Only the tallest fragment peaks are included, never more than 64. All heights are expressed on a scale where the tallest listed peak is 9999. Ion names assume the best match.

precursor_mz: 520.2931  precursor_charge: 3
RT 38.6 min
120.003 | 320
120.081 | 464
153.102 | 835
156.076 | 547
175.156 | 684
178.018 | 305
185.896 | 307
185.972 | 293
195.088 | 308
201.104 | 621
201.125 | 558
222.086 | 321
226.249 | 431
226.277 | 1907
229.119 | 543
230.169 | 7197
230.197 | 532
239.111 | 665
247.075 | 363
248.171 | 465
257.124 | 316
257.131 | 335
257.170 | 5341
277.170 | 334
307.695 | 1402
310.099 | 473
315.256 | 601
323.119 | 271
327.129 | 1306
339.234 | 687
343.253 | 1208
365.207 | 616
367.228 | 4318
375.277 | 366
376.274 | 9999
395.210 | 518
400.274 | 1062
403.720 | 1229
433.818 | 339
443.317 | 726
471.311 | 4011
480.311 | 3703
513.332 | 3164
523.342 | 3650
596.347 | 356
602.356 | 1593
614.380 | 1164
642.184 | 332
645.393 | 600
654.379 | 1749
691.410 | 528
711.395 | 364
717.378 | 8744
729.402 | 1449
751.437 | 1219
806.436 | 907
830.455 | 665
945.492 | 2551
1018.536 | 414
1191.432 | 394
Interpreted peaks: {"y1": 376.274, "b5": 717.378, "cleaved tag": 230.169, "y2++": 257.170, "b3": 471.311, "y2": 513.332, "b7": 945.492, "b4": 602.356, "y4": 729.402, "y3++": 307.695, "b1": 343.253, "y3": 614.380, "b2": 400.274, "a3": 443.317, "internal TH": 239.111, "b6": 830.455, "y4++": 365.207, "a1": 315.256, "internal DI": 229.119, "y4-H2O": 711.395, "internal MD": 247.075}
Match: [TMT6plex]-LGAMDIDTHK[TMT6plex] (99%)
PTMs: a TMT 6/10/11-plex tag on the N-terminus and a TMT 6/10/11-plex tag on K10 | Explained intensity: 62% | Backbone bonds with an ion: 9 of 9 | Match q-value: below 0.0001 | Protein: WD repeat-containing protein 43 (WDR43, Q15061) | Protein positions: 442-451 | Species: Homo sapiens | Precursor neutral mass: 1557.857 Da

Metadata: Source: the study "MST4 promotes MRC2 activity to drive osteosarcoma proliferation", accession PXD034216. Taxonomy: Homo sapiens. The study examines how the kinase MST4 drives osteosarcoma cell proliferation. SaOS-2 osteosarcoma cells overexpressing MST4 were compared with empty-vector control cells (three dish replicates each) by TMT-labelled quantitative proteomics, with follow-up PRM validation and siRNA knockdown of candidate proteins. Conditions of this sample: strain: SaOS-2; material: osteosarcoma cells; tmt mix: MST4 overexpression and empty vector control, three replicates each. Proteins were proteolysed with trypsin. The instrument was Orbitrap Fusion, and the fragmentation method was HCD.